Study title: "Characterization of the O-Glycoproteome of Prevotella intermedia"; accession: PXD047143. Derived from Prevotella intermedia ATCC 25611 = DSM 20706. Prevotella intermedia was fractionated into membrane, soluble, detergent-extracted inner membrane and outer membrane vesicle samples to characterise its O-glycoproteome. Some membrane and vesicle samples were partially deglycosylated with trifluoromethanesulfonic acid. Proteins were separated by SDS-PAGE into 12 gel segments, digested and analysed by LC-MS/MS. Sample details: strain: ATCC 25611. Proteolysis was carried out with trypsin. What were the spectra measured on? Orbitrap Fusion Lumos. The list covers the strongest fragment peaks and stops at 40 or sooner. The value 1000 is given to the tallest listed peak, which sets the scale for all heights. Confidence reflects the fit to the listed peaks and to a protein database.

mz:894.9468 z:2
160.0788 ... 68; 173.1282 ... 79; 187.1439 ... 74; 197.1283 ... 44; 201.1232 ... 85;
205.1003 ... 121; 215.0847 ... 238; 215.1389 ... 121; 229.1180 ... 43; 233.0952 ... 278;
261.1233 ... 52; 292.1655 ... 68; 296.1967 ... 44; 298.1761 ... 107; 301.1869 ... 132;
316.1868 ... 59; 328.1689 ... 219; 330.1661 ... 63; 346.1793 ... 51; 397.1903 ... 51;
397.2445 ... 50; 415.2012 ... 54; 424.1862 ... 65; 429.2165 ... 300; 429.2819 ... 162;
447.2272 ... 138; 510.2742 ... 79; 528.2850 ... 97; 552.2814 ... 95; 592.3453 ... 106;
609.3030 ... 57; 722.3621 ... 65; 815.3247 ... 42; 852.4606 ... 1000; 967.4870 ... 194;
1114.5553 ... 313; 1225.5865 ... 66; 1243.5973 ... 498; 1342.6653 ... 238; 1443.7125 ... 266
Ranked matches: {"MTITVEFDPYYKGPK": "almost certain"}
Modified residues: none
Mass error: -0.8 ppm
Matched intensity: 93%
Precursor neutral mass: 1787.879 Da
Stretches of unproven order: M1-T2, P9-Y10, G13-K15
Explained peaks:
160.0788 ... 68 ?; 173.1282 ... 79 TV-28 internal; 187.1439 ... 74 TI-28 internal; 197.1283 ... 44 TI-18 internal; 201.1232 ... 85 TV internal;
205.1003 ... 121 a2; 215.0847 ... 238 b2-18; 215.1389 ... 121 TI internal; 229.1180 ... 43 VE internal; 233.0952 ... 278 b2;
261.1233 ... 52 PY internal; 292.1655 ... 68 YK internal; 296.1967 ... 44 ?; 298.1761 ... 107 TIT-18 internal; 301.1869 ... 132 y3;
316.1868 ... 59 TIT internal; 328.1689 ... 219 b3-18; 330.1661 ... 63 TVE internal; 346.1793 ... 51 b3; 397.1903 ... 51 ?;
397.2445 ... 50 ?; 415.2012 ... 54 ?; 424.1862 ... 65 PYY internal; 429.2165 ... 300 b4-18; 429.2819 ... 162 y4;
447.2272 ... 138 b4; 510.2742 ... 79 ?; 528.2850 ... 97 b5-18; 552.2814 ... 95 PYYK internal; 592.3453 ... 106 y5;
609.3030 ... 57 PYYKG internal; 722.3621 ... 65 y12^2+; 815.3247 ... 42 ?; 852.4606 ... 1000 y7; 967.4870 ... 194 y8;
1114.5553 ... 313 y9; 1225.5865 ... 66 y10-18; 1243.5973 ... 498 y10; 1342.6653 ... 238 y11; 1443.7125 ... 266 y12